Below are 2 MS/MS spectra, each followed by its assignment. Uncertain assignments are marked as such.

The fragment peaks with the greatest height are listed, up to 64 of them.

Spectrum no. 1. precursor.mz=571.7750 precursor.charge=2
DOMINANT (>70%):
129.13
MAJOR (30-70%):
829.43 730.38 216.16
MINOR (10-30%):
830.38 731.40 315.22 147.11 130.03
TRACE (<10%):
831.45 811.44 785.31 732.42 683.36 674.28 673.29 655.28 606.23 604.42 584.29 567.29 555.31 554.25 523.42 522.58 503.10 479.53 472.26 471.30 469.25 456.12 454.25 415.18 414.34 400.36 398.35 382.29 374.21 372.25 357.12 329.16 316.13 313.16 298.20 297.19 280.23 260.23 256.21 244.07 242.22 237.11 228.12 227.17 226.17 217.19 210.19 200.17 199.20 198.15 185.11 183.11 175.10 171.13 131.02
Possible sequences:
- SKVGS[Phospho]TENIK, fairly high, 90%
- SKVGST[Phospho]ENIK, very low, 5%
Too few site-determining ions to place the modification firmly.
Matched intensity: 56%
Observed mass: 1141.535 Da
Residues the ladder does not order: S1-K2, T6-E7
Ion assignments, taking the likeliest candidate:
ion	m/z
y1-H2O	129.13
y7-H3PO4	730.38
y8-H3PO4	829.43
b2	216.16
y7-H3PO4 isotope	731.40
b3	315.22
y1	147.11
b2-H2O	198.15
b3-H2O	297.19
y3	374.21
y6-H3PO4	673.29
b4	372.25
y2	260.23
b8-H3PO4	785.31
y5	604.42
y6-H3PO4 isotope	674.28
y2-H2O	242.22

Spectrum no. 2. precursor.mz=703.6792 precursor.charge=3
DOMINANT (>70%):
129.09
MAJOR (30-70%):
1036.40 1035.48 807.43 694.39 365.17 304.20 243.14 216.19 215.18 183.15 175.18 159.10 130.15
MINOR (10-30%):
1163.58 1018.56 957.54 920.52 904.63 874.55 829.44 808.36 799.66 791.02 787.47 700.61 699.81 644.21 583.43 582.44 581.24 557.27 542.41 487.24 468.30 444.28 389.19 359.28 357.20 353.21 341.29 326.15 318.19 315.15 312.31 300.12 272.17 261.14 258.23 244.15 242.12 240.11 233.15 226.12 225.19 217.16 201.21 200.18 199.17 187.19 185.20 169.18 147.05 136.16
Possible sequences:
- VSQVS[Phospho]LESLEKENVQSPR, medium, 75%
- VSQVSLES[Phospho]LEKENVQSPR, very low, 15%
- VS[Phospho]QVSLESLEKENVQSPR, very low, 10%
Too few site-determining ions to place the modification firmly.
Observed mass: 2108.016 Da
Ion assignments, taking the likeliest candidate:
ion	m/z
y1	175.18
b6	694.39
a2	159.10
y11++	644.21
b5	581.24
y7	829.44
y8	957.54
y4	487.24
y14-H3PO4++	799.66
y3	359.28
y3-H2O	341.29
b3	315.15
b2	187.19
y2	272.17
b2-H2O	169.18

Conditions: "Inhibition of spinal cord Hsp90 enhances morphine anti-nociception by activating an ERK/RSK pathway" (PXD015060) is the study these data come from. The material is from Mus musculus. The study asks how inhibiting Hsp90 in the spinal cord changes mu-opioid receptor signaling and morphine pain relief in mice. For proteomics, spinal cord lysates from mice treated intrathecally with the Hsp90 inhibitor 17-AAG or with vehicle (3 mice each) were compared by label-free quantitative proteomics. The instrument used was Orbitrap Fusion Lumos. Fragment tolerance: 0.5 m/z.